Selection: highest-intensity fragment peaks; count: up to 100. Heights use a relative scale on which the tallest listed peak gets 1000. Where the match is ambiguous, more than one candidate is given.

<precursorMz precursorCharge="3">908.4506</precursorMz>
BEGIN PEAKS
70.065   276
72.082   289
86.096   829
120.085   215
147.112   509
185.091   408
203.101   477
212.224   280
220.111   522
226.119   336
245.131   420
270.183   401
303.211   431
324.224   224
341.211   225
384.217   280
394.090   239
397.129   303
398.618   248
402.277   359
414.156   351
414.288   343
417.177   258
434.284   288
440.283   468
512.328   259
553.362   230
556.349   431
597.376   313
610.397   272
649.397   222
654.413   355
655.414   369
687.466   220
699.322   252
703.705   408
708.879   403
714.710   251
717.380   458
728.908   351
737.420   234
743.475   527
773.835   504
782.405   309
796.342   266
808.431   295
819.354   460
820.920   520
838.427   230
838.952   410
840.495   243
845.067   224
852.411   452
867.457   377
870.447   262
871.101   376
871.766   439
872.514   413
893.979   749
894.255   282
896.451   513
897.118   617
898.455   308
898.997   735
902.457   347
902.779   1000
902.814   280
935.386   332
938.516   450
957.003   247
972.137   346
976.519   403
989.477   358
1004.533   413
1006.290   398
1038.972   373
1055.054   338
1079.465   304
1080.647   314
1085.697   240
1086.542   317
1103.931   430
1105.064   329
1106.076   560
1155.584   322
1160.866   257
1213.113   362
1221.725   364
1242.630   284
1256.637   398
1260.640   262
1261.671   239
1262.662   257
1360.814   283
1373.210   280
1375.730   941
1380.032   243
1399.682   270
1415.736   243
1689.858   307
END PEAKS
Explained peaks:
p-NH3 3+	902.779
imm(L/I)	86.096
y6	743.475
y1	147.112
y16 2+	938.516
y2	303.211
y7	872.514
y22 2+	1256.637
y21 2+	1213.113
y3	402.277
b4	414.156
p-H2O 3+	902.457
b9	935.386
y19 2+	1105.064
y20 2+	1155.584
b4-NH3	397.129
imm(V)	72.082
imm(P)	70.065
y12	1415.736
What it could be:
1) NPSDTTTMSLIFANQTEEDILVRK: 0.99
Modified residues: none | Precursor error: -6.7 ppm | Matched intensity: 22% | Cleavages seen: 12 of 23 | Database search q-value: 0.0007 | Protein match: NADH-cytochrome b5 reductase (CYB5R2, F7DV24) | Organism: Equus caballus | Precursor neutral mass: 2722.330 Da | Order taken from the database: N1-P2, T6-M8, L10-F12, A13-E17, D19-L21
Likely interfering peptide: GLVAVITGGASGLGLATAER/2 at m/z 907.01, with b5 440.283, b7 654.413, y7 717.380, y14 1260.640

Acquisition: Taxonomy: Equus caballus. Sample details: material: spermatozoa; method: reversed-phase UHPLC, positive ESI, Q-TOF, auto MS/MS, label-free. The enzyme used for digestion was trypsin. The peptide ions were fragmented by CID.